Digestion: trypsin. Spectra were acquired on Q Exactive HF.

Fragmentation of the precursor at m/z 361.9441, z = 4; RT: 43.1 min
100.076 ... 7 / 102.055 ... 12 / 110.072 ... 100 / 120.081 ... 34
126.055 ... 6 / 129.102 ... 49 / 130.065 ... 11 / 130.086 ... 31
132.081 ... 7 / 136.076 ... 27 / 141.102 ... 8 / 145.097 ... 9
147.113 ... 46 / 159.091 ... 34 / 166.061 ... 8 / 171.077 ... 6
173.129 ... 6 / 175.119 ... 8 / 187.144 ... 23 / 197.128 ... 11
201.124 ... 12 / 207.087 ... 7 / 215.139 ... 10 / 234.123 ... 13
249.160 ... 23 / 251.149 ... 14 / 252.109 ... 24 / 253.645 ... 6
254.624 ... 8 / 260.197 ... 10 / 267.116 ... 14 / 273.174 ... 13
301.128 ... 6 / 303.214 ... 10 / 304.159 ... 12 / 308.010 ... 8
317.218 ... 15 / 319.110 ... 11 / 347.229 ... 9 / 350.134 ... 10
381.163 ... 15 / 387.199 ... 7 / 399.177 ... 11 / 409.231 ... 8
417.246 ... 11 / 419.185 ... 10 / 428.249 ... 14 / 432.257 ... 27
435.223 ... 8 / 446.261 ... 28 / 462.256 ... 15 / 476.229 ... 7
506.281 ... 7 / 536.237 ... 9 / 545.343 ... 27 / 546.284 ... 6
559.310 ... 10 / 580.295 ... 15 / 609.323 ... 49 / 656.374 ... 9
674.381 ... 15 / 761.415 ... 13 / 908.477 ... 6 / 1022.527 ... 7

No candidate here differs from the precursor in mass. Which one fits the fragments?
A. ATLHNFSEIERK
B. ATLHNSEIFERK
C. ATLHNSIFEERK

Option A, ATLHNFSEIERK. Matches among the b and y ions: 11 for A, 7 for B and 7 for C.

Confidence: 0.99
Assignments:
mz,ion
110.072,Imm-H
129.102,y1-H2O
147.113,y1
120.081,Imm-F
130.086,y1-NH3
432.257,y3
545.343,y4
674.381,y5
580.295,y9^2
273.174,y4^2
761.415,y6
102.055,Imm-E
399.177,internal HNF
303.214,y2
145.097,a2
656.374,y5-H2O
1022.527,y8
387.199,y9^3
908.477,y7